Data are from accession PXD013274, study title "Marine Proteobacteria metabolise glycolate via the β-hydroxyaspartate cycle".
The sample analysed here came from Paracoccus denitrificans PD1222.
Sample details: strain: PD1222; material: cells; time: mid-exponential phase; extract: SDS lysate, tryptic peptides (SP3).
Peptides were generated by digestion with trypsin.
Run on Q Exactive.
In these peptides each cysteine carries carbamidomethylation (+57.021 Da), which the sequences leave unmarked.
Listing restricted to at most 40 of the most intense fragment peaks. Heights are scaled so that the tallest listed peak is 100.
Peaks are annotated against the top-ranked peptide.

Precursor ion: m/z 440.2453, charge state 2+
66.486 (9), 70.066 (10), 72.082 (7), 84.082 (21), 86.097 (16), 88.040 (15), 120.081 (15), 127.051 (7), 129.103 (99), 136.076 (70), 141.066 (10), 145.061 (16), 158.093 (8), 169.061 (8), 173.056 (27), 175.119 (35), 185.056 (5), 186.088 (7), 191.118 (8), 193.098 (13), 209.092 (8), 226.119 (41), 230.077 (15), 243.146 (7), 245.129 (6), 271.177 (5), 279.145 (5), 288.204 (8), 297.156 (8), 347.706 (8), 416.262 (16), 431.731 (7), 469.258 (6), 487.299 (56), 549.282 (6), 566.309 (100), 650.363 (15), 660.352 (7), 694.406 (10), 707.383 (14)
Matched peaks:
y1 +R 175.119
y3 +FF 469.258
y4 +P 566.309
y5 +K 694.406
y5++ 347.706
b2 +AN 186.088
y4-NH3 549.282
b2-NH3 169.061
b3-NH3 297.156
a2 158.093
precursor-NH3++ 431.731
P immonium 70.066
K-NH3 immonium 84.082
F immonium 120.081
Sequence: ANKPFFR (0.98)
PTMs: none | Chemical formula: C42H62N12O9 | Calculated monoisotopic mass: 878.4763 Da | Precursor error: -0.3 ppm | Bonds covered: 4 of 6 | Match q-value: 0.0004 | Source protein: Small ribosomal subunit protein bS18 (rpsR, A1B0F7)
Further peaks fit a co-eluting peptide: DGGYAQIR, charge 2, m/z 440.22; its peaks: b2 173.056, b3 230.077, y2 288.204, y3 416.262, y4 487.299, y5 650.363, y6 707.383